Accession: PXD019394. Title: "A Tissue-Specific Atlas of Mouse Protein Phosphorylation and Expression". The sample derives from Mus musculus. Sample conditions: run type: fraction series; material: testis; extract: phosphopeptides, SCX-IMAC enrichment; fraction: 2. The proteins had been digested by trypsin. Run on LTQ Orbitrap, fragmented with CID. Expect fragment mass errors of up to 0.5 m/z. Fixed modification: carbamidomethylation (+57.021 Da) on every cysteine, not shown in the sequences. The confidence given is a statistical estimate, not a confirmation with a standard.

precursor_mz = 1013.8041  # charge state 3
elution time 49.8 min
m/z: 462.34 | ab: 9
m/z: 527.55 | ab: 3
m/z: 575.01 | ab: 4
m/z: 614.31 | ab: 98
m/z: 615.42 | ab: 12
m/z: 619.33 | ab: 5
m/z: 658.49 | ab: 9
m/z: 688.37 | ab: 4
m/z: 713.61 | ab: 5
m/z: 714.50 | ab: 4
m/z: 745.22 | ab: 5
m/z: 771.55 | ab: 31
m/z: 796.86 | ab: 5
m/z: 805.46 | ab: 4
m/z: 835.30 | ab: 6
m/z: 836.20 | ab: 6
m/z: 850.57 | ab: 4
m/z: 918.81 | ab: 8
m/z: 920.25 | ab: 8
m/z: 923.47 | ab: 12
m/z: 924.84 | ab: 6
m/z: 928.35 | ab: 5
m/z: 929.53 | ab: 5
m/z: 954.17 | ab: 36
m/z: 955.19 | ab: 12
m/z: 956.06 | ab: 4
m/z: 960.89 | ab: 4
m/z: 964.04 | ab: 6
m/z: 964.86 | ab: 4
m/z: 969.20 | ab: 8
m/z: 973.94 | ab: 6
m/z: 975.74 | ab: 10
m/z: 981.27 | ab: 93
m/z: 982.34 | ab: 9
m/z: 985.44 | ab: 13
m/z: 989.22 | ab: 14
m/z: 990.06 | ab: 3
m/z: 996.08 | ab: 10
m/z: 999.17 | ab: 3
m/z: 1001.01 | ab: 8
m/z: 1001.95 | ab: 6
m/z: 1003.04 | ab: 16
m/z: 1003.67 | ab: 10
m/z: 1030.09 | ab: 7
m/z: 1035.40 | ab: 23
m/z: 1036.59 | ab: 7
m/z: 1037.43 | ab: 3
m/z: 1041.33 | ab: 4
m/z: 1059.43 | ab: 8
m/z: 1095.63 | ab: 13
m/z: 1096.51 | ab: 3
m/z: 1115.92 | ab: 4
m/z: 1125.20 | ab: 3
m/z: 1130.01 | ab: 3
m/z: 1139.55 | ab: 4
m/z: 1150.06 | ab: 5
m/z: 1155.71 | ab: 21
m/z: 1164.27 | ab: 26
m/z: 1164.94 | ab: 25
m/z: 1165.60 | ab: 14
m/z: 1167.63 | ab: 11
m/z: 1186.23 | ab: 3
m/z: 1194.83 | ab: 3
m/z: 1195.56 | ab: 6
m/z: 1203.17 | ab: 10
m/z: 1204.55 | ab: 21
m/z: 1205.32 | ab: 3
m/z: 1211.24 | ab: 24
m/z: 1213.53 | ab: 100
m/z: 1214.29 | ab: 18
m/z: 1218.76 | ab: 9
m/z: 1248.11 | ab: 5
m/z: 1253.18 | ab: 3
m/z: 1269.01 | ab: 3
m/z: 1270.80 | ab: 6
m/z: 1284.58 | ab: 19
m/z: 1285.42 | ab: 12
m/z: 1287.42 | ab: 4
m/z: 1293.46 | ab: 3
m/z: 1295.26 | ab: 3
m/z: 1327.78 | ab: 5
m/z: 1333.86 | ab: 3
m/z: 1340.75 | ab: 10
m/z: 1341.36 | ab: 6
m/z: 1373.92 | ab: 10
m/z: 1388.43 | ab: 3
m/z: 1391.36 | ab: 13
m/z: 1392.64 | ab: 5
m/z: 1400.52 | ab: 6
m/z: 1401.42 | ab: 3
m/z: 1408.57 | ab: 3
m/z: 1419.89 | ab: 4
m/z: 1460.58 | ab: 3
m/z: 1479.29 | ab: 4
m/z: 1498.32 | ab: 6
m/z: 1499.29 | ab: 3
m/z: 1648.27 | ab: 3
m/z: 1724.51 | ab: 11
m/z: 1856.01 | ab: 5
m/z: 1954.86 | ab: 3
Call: GLTTVFSGSGQPAS(+79.97)QPES(+79.97)PQPLVSPAPSR
Assignment confidence: 0.99
Competing matches: none found
Mods: phosphorylation on S14 and phosphorylation on S18
Calculated mass: 3038.3788 Da
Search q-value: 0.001
Neutral mass: 3038.390 Da
Order not fixed by the main ion series: G1-V5, G8-S9, G10-Q11, P12-A13, P16-E17, S18-Q20, P21-V23, S24-R29
Identified fragments:
y9 2+ 462.34
y6 614.31
y6 isotope 615.42
b6 619.33
y12 2+ 658.49
b7-H2O 688.37
b8-H2O 745.22
y14 2+ 771.55
y15 2+ 835.30
y16 2+ 918.81
y9 923.47
y17 2+ or y18-H3PO4 2+ 954.17
prec-H3PO4 3+ 981.27
y18 2+ 1003.04
b11 1035.40
b11 isotope 1036.59
y20 2+ 1095.63
b23-H3PO4 2+ 1164.94
y22 2+ 1167.63
b23-H2O 2+ 1204.55
y23 2+ 1211.24
b23 2+ 1213.53
y24 2+ 1284.58
b27-H3PO4 2+ 1340.75
b15-H3PO4 1400.52
b15-H3PO4 isotope 1401.42
b17 1724.51